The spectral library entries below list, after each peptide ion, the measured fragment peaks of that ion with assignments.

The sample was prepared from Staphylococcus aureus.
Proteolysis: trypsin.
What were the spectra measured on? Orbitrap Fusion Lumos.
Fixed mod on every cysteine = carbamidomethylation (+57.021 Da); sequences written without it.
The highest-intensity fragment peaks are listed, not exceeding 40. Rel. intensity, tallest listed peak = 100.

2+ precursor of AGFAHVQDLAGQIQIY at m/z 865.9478
```
(129.066, 2) b2
(182.081, 7) y1
(186.087, 8) internal GQ
(196.145, 3)
(197.128, 4)
(214.155, 7) internal QI-CO
(225.124, 2)
(242.150, 14) internal QI
(254.150, 3)
(257.125, 5) internal AGQ
(295.166, 6) y2
(299.171, 2) internal GQI
(370.209, 3) internal QIQ
(405.213, 8) y3-H2O
(410.204, 2)
(484.233, 10) b5
(555.304, 5) a6
(583.300, 19) b6
(711.358, 11) b7
(755.351, 3)
(808.376, 2) b8-H2O
(826.386, 28) b8
(911.471, 23) a9
(914.463, 2)
(921.453, 4) b9-H2O
(939.469, 63) b9
(982.515, 3) a10
(992.492, 3) b10-H2O
(1010.505, 64) b10
(1049.515, 3) b11-H2O
(1067.525, 32) b11
(1084.550, 25)
(1167.601, 4)
(1168.588, 3)
(1177.553, 3)
(1195.584, 100) b12
(1290.671, 3) b13-H2O
(1308.669, 33) b13
(1436.723, 5) b14
(1437.715, 6) b14 13C
```
Conf.: 99%

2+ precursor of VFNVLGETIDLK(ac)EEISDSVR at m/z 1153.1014
```
(120.081, 3) immonium F
(175.118, 4) y1
(178.268, 3)
(186.123, 5) internal NV-CO
(214.118, 4) internal NV
(219.149, 6) a2
(247.144, 7) b2
(262.118, 7) internal FN
(327.204, 3) internal NVL
(361.187, 37) b3
(361.229, 4)
(429.250, 3)
(432.259, 7) a4
(460.256, 10) b4
(474.266, 3)
(476.248, 4) y4
(563.277, 10) y5
(573.338, 3) b5
(676.364, 6) y6
(677.357, 3)
(805.405, 11) y7
(934.448, 16) y8
(1104.552, 23) y9
(1143.127, 3)
(1217.637, 36) y10
(1332.663, 46) y11
(1334.680, 4)
(1445.748, 28) y12
(1447.724, 3)
(1546.796, 35) y13
(1548.793, 5)
(1675.843, 17) y14
(1677.878, 3)
(1687.795, 5)
(1688.841, 5)
(1714.850, 13) y15-H2O
(1732.859, 100) y15
(1827.966, 4)
(1844.936, 4)
(1845.939, 41) y16
```
Conf.: 90%